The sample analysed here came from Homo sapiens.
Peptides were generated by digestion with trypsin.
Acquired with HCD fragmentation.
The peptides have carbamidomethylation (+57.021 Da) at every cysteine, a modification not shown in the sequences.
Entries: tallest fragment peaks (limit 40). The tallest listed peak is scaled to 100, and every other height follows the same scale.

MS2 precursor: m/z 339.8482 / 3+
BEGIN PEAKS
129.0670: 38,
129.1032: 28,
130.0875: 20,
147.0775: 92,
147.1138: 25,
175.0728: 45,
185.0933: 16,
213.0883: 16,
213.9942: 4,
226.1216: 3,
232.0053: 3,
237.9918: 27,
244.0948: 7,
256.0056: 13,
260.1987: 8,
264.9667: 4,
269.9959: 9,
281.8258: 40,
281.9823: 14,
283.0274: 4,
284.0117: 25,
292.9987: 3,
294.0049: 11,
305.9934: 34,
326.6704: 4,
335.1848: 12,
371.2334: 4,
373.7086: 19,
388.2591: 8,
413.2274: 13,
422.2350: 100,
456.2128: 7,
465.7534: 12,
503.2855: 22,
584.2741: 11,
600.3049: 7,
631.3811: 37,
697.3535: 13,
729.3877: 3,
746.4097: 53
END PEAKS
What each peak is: 147.1138 (y1 +K) | 260.1987 (y2 +I) | 388.2591 (y3 +Q) | 503.2855 (y4 +D) | 631.3811 (y5 +K) | 746.4097 (y6 +D) | 373.7086 (y6++) | 422.2350 (y7++ +P) | 281.8258 (y7+++) | 465.7534 (y8++ +S) | 175.0728 (b2 +SS) | 129.1032 (y1-H2O) | 130.0875 (y1-NH3) | 371.2334 (y3-NH3) | 729.3877 (y6-NH3) | 413.2274 (y7-H2O++) | 147.0775 (a2) | 185.0933 (int(SP)) | 213.0883 (int(PD)) | 244.0948 (int(DQ)) | 456.2128 (int(PDKD)) | 584.2741 (int(PDKDQ)) | 697.3535 (int(PDKDQI))
Proposed peptide: SSPDKDQIK (confidence 99%)
Theoretical neutral mass: 1016.5138 Da
Precursor mass error: +8.8 ppm
Backbone bonds with an ion: 8 of 8
Neutral mass: 1016.523 Da